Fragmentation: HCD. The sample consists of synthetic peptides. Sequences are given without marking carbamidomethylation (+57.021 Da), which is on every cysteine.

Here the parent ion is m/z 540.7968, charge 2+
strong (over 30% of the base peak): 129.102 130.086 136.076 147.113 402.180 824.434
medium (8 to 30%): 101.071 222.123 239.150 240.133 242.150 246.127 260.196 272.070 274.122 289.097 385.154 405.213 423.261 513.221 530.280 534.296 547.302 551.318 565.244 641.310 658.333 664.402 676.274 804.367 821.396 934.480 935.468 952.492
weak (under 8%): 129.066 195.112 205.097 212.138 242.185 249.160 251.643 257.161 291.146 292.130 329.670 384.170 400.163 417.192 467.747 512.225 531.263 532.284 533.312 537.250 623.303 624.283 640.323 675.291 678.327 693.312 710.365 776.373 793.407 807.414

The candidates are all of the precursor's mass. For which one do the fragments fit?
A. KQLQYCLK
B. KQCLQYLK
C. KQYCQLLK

Pick B, KQCLQYLK.

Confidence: 99%
Peak labels: 129.102 = y1-H2O, 136.076 = imm Y, 402.180 = int. QCL, 147.113 = y1, 130.086 = y1-NH3, 824.434 = y6, 260.196 = y2, 658.333 = b5, 423.261 = y3, 935.468 = y7-NH3, 530.280 = b4, 821.396 = b6, 641.310 = b5-NH3, 952.492 = y7, 565.244 = int. CLQY, 240.133 = b2-NH3, 239.150 = b2-H2O, 242.150 = int. LQ, 274.122 = int. CL, 551.318 = y4, 664.402 = y5, 405.213 = int. LQY, 289.097 = int. QC, 804.367 = b6-NH3, 101.071 = imm Q, 934.480 = b7, 534.296 = y4-NH3, 246.127 = int. CL-CO, 257.161 = b2, 292.130 = int. QY, 533.312 = y4-H2O, 532.284 = precursor-NH3^2, 417.192 = b3, 400.163 = b3-NH3, 242.185 = y2-H2O, 793.407 = a6, 329.670 = b5^2, 640.323 = b5-H2O, 467.747 = b7^2, 807.414 = y6-NH3